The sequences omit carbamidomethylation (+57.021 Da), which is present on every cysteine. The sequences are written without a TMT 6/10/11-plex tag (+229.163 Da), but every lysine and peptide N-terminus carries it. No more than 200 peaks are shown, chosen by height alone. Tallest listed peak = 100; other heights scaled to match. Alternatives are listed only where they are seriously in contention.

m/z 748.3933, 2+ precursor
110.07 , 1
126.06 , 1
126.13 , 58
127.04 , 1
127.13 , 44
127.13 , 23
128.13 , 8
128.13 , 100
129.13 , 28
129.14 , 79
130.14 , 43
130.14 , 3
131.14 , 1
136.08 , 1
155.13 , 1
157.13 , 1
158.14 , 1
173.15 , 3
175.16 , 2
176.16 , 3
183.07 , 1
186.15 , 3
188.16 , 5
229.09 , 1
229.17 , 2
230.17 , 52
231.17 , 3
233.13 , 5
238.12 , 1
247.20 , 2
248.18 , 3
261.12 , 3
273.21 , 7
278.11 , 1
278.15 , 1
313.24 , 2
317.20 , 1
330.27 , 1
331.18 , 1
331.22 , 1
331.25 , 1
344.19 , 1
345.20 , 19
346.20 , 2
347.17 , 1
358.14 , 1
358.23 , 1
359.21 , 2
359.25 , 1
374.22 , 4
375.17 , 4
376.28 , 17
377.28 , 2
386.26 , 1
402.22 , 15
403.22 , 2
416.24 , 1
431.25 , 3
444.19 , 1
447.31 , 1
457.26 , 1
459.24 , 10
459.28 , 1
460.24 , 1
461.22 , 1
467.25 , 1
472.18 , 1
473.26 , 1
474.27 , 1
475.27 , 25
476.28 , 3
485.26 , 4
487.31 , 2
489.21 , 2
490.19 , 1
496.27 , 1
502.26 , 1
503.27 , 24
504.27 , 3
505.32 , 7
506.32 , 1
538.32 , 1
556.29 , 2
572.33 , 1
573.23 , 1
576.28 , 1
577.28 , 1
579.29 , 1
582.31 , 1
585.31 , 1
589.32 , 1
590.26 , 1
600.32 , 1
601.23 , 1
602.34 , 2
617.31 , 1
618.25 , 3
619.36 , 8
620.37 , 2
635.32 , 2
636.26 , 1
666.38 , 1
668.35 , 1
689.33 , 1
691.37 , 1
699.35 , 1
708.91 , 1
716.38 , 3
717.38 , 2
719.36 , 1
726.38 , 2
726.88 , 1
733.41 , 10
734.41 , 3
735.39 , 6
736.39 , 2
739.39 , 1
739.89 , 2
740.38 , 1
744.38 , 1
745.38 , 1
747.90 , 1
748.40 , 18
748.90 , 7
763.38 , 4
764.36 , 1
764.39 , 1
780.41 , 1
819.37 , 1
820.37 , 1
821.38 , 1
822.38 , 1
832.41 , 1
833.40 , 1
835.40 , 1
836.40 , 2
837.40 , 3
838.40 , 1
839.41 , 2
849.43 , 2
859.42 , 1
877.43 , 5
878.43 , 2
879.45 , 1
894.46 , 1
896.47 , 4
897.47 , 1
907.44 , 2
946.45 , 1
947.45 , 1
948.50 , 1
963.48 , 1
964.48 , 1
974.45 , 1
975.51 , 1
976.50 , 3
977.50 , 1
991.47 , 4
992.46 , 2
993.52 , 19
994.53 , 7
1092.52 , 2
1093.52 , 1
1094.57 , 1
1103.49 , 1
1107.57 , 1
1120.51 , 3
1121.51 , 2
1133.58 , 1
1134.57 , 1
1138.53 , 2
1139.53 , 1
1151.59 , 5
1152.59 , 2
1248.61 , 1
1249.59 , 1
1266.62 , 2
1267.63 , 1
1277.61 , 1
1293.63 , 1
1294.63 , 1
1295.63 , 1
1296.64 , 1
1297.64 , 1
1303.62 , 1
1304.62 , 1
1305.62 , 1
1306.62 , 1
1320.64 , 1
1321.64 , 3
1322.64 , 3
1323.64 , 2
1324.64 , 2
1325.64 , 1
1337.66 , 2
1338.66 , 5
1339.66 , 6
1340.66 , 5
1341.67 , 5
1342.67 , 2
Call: N[Deamidated]GTPYNNEK, 0.99
Matched intensity: 82%; Bond coverage: 8 of 8; Residues the ladder does not order: none
Explained peaks: tag reporter = 126.13, tag reporter = 127.13, tag reporter = 127.13, tag reporter = 128.13, tag reporter = 128.13, tag reporter = 129.13, tag reporter = 129.14, tag reporter = 130.14, tag reporter = 130.14, tag reporter = 131.14, imm(Y) = 136.08, internal NN = 229.09, tag ion = 230.17, tag ion+i = 231.17, internal PY-28 = 233.13, internal PY = 261.12, internal YN = 278.11, a1 = 317.20, b1 = 345.20, b1+i = 346.20, internal NNE = 358.14, y1-17 = 359.25, a2 = 374.22, internal PYN = 375.17, y1 = 376.28, y1+i = 377.28, b2 = 402.22, b2+i = 403.22, a3 = 475.27, a3+i = 476.28, b3-18 = 485.26, y2-18 = 487.31, internal PYNN = 489.21, b3 = 503.27, b3+i = 504.27, y2 = 505.32, y2+i = 506.32, a4 = 572.33, b4-18 = 582.31, b4 = 600.32, y3-17 = 602.34, internal PYNNE = 618.25, y3 = 619.36, y3+i = 620.37, y4-17 = 716.38, y4-17+i = 717.38, y4 = 733.41, y4+i = 734.41, a5 = 735.39, a5+i = 736.39, precursor-18(2+) = 739.39, precursor-17(2+) = 739.89, precursor-17(2+)+i = 740.38, precursor(2+) = 748.40, precursor(2+)+i = 748.90, b5 = 763.38, b5+i = 764.39, a6 = 849.43, b6-18 = 859.42, b6 = 877.43, b6+i = 878.43, y5-17 = 879.45, y5 = 896.47, y5+i = 897.47, a7 = 963.48, a7+i = 964.48, b7-17 = 974.45, y6-18 = 975.51, y6-17 = 976.50, y6-17+i = 977.50, b7 = 991.47, b7+i = 992.46, y6 = 993.52, y6+i = 994.53, a8 = 1092.52, a8+i = 1093.52, y7 = 1094.57, b8-17 = 1103.49, b8 = 1120.51, b8+i = 1121.51, y8-18 = 1133.58, y8-17 = 1134.57, y8 = 1151.59, y8+i = 1152.59

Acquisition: The sample analysed here came from Mus musculus. Conditions of this sample: strain: C57BL/6J; material: pancreatic islets.